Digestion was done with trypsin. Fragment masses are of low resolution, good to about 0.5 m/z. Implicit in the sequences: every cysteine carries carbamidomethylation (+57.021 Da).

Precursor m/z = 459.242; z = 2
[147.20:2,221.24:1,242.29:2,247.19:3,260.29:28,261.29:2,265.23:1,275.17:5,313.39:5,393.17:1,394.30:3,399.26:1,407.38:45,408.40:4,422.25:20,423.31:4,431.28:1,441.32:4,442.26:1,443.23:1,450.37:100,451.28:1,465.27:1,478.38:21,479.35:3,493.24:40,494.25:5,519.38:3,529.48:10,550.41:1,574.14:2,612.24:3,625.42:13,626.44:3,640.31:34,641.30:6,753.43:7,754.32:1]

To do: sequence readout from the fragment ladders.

Given a precursor m/z of 459.242 and a charge of 2+, the neutral mass equals 916.469 Da.

The y ladder begins at 19.018 (water plus a proton) and is read from the C-terminus:
y1 147.20: +128.18 = K/Q
y2 260.29: +113.09 = L/I
y3 407.38: +147.09 = F
y4 478.38: +71.00 = A
y5 625.42: +147.04 = F
Step from the last y ion to MH+: 292.06 = a mass that would fit E + Y

What the steps support is [gap 292.06]FAFL(K/Q); they leave the rest open. L is written for L/I.

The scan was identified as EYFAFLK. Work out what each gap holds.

292.06: EY, 292.106 by calculation
Calculated mass 916.469 Da; observed 916.469 Da.

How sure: confident
Marked peaks: y1 at 147.20 | y2 at 260.29 | a2 at 265.23 | b2-H2O at 275.17 | y5^2+ at 313.39 | y3 at 407.38 | y3 isotope at 408.40 | b3-H2O at 422.25 | b3-H2O isotope at 423.31 | precursor-H2O^2+ at 450.37 | y4 at 478.38 | y4 isotope at 479.35 | b4-H2O at 493.24 | b4-H2O isotope at 494.25 | y5 at 625.42 | y5 isotope at 626.44 | b5-H2O at 640.31 | b5-H2O isotope at 641.30 | b6-H2O at 753.43 | b6-H2O isotope at 754.32